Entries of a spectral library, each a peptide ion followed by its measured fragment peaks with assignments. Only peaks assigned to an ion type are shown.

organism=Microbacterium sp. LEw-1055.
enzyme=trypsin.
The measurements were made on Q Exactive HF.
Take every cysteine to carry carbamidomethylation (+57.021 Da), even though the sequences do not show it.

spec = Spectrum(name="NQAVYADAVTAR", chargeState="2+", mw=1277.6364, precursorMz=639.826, mzs=[136.076,173.093,175.119,226.083,243.109,297.120,314.146,517.308,632.336,703.373,866.437,965.508,1036.551], intensities=[7,5,28,50,100,28,68,41,5,18,65,35,32], ann=["immonium Y","internal TA","y(1)","b(2)-NH3","b(2)","b(3)-NH3","b(3)","y(5)","y(6)","y(7)","y(8)","y(9)","y(10)"])
Certainty: secure, 99%